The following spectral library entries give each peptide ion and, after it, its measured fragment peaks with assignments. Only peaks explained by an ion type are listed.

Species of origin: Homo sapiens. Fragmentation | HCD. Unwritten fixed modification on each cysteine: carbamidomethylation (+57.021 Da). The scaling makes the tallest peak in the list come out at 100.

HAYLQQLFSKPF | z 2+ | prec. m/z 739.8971
<pre>
110.072,19 <H immonium>
120.082,8 <F immonium>
136.076,3 <Y immonium>
181.109,12 <a2>
198.124,7 <SK-H2O internal>
209.105,39 <b2>
216.136,36 <SK internal>
233.165,1 <LF-CO internal>
235.110,2 <AY internal>
242.151,3 <LQ internal>
257.126,3 <QQ internal>
261.160,2 <LF internal>
263.140,100 <y2>
345.194,3 <FSK-H2O internal>
348.194,3 <AYL internal>
354.157,14 <b3-H2O>
363.205,5 <FSK internal>
370.210,4 <LQQ internal>
371.185,5 <b6++>
372.168,16 <b3>
391.236,8 <y3>
405.215,2 <YLQ internal>
427.733,2 <b7++>
457.256,3 <a4>
478.269,6 <y4>
485.253,11 <b4>
533.273,2 <YLQQ internal>
613.314,10 <b5>
625.337,5 <y5>
657.362,4 <b11++>
723.365,1 <b6-H2O>
724.341,3 <b6-NH3>
730.891,3 <precursor-H2O++>
731.388,4 <precursor-NH3++>
826.462,6 <a7>
836.445,3 <b7-H2O>
837.438,2 <b7-NH3>
854.455,25 <b7>
973.528,4 <a8>
984.504,3 <b8-NH3>
1001.525,20 <b8>
1070.550,7 <b9-H2O>
1071.537,4 <b9-NH3>
1088.561,14 <b9>
1107.617,4 <y9>
1198.645,3 <b10-H2O>
1216.655,14 <b10>
1270.695,7 <y10>
1341.720,3 <y11>
</pre>
Reliability: 99%

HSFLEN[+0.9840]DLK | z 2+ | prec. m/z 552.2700
<pre>
110.072,100 <H immonium>
120.081,19 <F immonium>
129.103,52 <y1-H2O>
130.087,29 <y1-NH3>
147.113,61 <y1>
201.124,55 <DL-CO internal>
225.099,45 <b2>
229.119,26 <DL internal>
235.108,8 <SF internal>
242.187,10 <y2-H2O>
260.198,78 <y2>
372.167,10 <b3>
375.224,14 <y3>
543.269,27 <precursor-H2O++>
614.296,9 <b5>
711.317,9 <b6-H2O>
732.388,13 <y6>
826.335,23 <b7-H2O>
844.349,42 <b7>
879.450,28 <y7>
966.483,41 <y8>
</pre>
Reliability: 90%

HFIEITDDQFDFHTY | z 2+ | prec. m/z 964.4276
<pre>
110.071,100 <H immonium>
120.081,16 <F immonium>
136.075,5 <Y immonium>
215.139,6 <IT internal>
233.164,5 <FI-CO internal>
239.113,7 <HT internal>
243.133,5 <IE internal>
244.093,3 <DQ internal>
257.139,56 <a2>
261.159,4 <FI internal>
283.130,2 <y2>
285.134,88 <b2>
380.207,31 <b3-H2O>
386.182,4 <FHT internal>
390.201,4 <FIE internal>
398.218,13 <b3>
402.176,12 <y3-H2O>
420.186,12 <y3>
499.266,3 <a4>
527.260,21 <b4>
549.244,7 <y4-H2O>
567.251,4 <y4>
640.345,9 <b5>
682.279,3 <y5>
741.401,3 <b6>
856.418,3 <b7>
940.393,2 <y7-NH3>
955.930,3 <precursor-NH3++>
971.438,3 <b8>
1099.507,3 <b9>
1288.502,5 <y10>
1333.599,2 <a11>
1361.603,7 <b11>
1362.608,8 <b11 13C>
1401.587,3 <y11>
1508.671,6 <b12>
1513.611,2 <y12-NH3>
1530.619,2 <y12>
1626.697,3 <y13-NH3>
1643.732,4 <y13>
1645.703,3 <b13>
</pre>
Reliability: 99%